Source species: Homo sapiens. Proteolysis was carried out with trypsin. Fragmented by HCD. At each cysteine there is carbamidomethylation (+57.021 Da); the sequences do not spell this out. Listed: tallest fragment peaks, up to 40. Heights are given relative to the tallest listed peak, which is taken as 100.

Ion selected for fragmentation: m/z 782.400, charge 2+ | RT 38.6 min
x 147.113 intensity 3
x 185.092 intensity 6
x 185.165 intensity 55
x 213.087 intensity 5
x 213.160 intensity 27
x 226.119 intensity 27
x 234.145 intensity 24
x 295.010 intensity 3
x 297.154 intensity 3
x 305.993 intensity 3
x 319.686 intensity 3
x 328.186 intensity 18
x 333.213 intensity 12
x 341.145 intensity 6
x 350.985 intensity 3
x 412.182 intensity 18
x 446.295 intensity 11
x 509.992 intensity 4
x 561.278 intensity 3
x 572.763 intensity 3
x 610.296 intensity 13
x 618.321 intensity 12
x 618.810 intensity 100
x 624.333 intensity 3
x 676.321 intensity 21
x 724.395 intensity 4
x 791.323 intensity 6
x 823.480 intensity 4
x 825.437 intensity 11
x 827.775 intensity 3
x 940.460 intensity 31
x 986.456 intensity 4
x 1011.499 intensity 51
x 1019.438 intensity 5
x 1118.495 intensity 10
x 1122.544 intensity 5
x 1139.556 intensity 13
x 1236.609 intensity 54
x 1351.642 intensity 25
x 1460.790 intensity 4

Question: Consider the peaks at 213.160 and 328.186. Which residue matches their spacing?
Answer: Observed difference: 115.026. Matching residue: aspartate (D). Residue mass: 115.027.

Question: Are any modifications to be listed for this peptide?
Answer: Yes, modified as follows: deamidation on N10.

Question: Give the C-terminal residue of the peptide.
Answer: Lysine (K)

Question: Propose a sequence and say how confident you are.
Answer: VIDPQADTYN[Deamidated]LVSK
Chance of being right: 99%
Other contenders: none

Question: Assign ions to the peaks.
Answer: 618.810 -> y(11)++, 185.165 -> a(2), 1236.609 -> y(11), 1011.499 -> y(9), 940.460 -> y(8), 226.119 -> int(PQ), 213.160 -> b(2), 1351.642 -> y(12), 234.145 -> y(2), 676.321 -> y(12)++, 412.182 -> int(DPQA), 328.186 -> b(3), 1139.556 -> y(10), 610.296 -> y(11)-NH3++, 333.213 -> y(3), 825.437 -> y(7), 446.295 -> y(4), 1118.495 -> b(10), 341.145 -> int(DPQ), 185.092 -> int(DP-CO), 213.087 -> int(DP), 1122.544 -> y(10)-NH3, 986.456 -> b(9)-NH3, 724.395 -> y(6), 624.333 -> b(6), 561.278 -> y(10)-H2O++, 147.113 -> y(1), 297.154 -> int(PQA)